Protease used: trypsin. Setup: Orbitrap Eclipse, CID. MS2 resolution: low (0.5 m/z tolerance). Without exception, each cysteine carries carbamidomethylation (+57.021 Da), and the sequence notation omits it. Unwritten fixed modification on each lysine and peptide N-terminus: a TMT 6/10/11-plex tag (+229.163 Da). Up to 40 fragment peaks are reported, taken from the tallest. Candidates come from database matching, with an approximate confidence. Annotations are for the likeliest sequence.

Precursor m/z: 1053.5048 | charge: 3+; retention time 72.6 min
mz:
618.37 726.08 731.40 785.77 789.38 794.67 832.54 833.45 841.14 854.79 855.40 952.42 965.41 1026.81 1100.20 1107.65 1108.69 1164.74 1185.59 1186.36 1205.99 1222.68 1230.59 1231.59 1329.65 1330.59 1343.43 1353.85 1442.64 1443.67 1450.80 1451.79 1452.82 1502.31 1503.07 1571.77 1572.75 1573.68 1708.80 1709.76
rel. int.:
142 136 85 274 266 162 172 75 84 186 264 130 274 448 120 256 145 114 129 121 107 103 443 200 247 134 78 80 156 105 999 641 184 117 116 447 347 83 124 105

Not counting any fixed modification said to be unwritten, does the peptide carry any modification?
Nope.

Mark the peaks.
1450.80 = y10; 1451.79 = y10 13C; 1026.81 = b15++; 1571.77 = b11; 1230.59 = b8; 1572.75 = b11 13C; 965.41 = y14++; 789.38 = b5; 1107.65 = y7; 1329.65 = b9; 1231.59 = b8 13C; 854.79 = b12++; 832.54 = y5; 794.67 = y11++; 1442.64 = b10; 1108.69 = y7 13C; 618.37 = y3; 726.08 = y10++; 1330.59 = b9 13C; 952.42 = b6; 1185.59 = y17++; 1708.80 = b12; 1100.20 = b16++; 1709.76 = b12 13C; 1443.67 = b10 13C; 1222.68 = y8; 731.40 = y4; 1353.85 = y9; 1343.43 = y20++; 833.45 = y5 13C

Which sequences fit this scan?
DEAEDYYDVIEHPMDFQTIQNK
Probability correct: 99%

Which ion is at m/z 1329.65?
The peak at m/z 1329.65 is the ion b9, which here means the first 9 residues (DEAEDYYDV), charge 1+.

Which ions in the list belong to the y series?
y3, y4, y5, y7, y8, y9, y10, y11, y14, y17 and y20.

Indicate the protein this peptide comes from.
Tyrosine-protein kinase BAZ1B (Baz1b, Q9Z277), residues 1367 to 1388.

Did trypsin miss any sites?
Missed sites: 0.